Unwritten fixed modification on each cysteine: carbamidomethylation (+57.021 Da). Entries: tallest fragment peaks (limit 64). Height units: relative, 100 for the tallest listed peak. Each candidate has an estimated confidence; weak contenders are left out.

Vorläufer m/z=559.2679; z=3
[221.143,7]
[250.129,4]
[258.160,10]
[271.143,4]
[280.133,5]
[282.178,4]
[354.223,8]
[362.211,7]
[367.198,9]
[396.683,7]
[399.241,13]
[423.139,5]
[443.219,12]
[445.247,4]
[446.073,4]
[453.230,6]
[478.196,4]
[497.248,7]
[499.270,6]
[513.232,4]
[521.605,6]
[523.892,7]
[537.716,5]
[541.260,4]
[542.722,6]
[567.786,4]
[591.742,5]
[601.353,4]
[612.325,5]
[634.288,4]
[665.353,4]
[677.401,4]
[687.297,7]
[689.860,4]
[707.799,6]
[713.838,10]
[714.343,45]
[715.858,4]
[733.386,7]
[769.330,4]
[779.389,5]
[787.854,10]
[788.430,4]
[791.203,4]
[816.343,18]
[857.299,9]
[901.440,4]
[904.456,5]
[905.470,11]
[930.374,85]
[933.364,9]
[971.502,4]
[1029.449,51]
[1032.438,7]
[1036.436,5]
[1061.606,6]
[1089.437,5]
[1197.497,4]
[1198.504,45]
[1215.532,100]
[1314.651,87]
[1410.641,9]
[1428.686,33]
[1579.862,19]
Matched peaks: 1215.532 -> y9, 930.374 -> y7, 1029.449 -> y8, 714.343 -> y11 2+, 1198.504 -> y9-NH3, 816.343 -> y6, 399.241 -> internal LVW, 443.219 -> y3, 1410.641 -> y11-NH3, 687.297 -> y5, 362.211 -> b3, 499.270 -> internal VWVN, 971.502 -> b8-H2O, 1197.497 -> y9-H2O
Assignment: TFLVWVNEEDHMR
Estimated probability: 0.99
Modified residues: none; Theoretical neutral mass: 1674.7824 Da; Error: -0.3 ppm; Explained intensity: 50%; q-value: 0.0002

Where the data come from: Sample from Phytophthora nicotianae. Sample conditions: material: zoospore flagella membrane fraction; time: zoospore stage; medium: V8 liquid medium, then 2% water agar for 7 days, zoospores released in water; extract: membrane-enriched (Mem-PER), SDS-PAGE gel band in-gel tryptic digest. Protease for the digest: trypsin. For these measurements the instrument was timsTOF Pro.